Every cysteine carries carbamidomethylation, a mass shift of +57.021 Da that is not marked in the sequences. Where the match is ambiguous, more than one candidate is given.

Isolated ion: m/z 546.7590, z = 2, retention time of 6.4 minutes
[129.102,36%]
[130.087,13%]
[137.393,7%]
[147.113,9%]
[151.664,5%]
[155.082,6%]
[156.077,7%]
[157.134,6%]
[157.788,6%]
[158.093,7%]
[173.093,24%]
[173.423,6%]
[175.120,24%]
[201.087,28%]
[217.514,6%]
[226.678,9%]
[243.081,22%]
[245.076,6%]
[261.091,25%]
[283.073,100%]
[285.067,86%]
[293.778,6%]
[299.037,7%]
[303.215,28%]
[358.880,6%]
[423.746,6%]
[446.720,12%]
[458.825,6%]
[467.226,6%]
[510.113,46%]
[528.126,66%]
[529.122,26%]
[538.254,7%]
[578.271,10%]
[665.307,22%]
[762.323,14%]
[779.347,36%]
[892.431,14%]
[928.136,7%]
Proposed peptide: EALNSCN[+0.9840]KR
Confidence: 99%
Modifications: deamidation on N7 | Theoretical neutral mass: 1091.5030 Da | Explained intensity: 29% | Protein match: Nucleolin (NCL, P19338) | Residues: 538-546 | Organism: Homo sapiens | Residues whose order the peaks leave open: E1-A2, C6-N7
Fragment matches:
175.12	y1
303.22	y2
578.27	y4
665.31	y5
779.35	y6
892.43	y7
446.72	y7²⁺
201.09	b2
158.09	y1-NH3
762.32	y6-NH3
173.09	a2

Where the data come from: The sample material stems from Homo sapiens. Sample conditions: strain: LNCaP; material: nuclear lysate. The sample was digested using trypsin. Instrument and fragmentation method: Orbitrap Exploris 480, HCD.